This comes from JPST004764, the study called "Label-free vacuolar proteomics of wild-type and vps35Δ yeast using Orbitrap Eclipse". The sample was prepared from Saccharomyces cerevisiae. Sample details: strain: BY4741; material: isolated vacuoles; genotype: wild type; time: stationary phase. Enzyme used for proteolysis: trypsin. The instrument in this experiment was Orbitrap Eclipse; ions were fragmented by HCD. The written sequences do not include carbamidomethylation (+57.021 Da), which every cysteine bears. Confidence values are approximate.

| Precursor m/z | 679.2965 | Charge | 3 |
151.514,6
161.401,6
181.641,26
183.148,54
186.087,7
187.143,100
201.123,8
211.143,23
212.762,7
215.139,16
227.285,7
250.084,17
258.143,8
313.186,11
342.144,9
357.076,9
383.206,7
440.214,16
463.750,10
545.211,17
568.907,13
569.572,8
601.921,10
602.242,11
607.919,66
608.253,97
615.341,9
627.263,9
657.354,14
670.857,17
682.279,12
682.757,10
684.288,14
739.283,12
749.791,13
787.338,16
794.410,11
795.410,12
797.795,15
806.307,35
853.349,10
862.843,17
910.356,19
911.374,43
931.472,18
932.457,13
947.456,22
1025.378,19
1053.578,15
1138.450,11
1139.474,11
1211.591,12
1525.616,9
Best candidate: TIPLNDEDLDGNGHGTHCA
Probability correct: 99%
Runners-up: none found
PTMs: only the fixed ones
Molecular formula: C82H126N26O33S
Theoretical neutral mass: 2034.8701 Da
Share of listed intensity explained: 55%
From protein: Cerevisin (PRB1, P09232)
Protein positions: 344-362
Taxon: Saccharomyces cerevisiae
Peak annotations:
151.514,6 unassigned
161.401,6 unassigned
181.641,26 unassigned
183.148,54 unassigned
186.087,7 unassigned
187.143,100 a2
201.123,8 unassigned
211.143,23 unassigned
212.762,7 unassigned
215.139,16 b2
227.285,7 unassigned
250.084,17 y2
258.143,8 unassigned
313.186,11 unassigned
342.144,9 unassigned
357.076,9 unassigned
383.206,7 unassigned
440.214,16 internal PLND
463.750,10 unassigned
545.211,17 y5
568.907,13 unassigned
569.572,8 unassigned
601.921,10 unassigned
602.242,11 unassigned
607.919,66 y17+++
608.253,97 y17+++ isotope
615.341,9 unassigned
627.263,9 y12++
657.354,14 unassigned
670.857,17 unassigned
682.279,12 y6
682.757,10 y13-H2O++
684.288,14 unassigned
739.283,12 y7
749.791,13 unassigned
787.338,16 unassigned
794.410,11 unassigned
795.410,12 unassigned
797.795,15 y15-NH3++
806.307,35 y15++
853.349,10 y8
862.843,17 y16++
910.356,19 y9
911.374,43 y17++
931.472,18 unassigned
932.457,13 unassigned
947.456,22 unassigned
1025.378,19 y10
1053.578,15 unassigned
1138.450,11 y11
1139.474,11 unassigned
1211.591,12 unassigned
1525.616,9 unassigned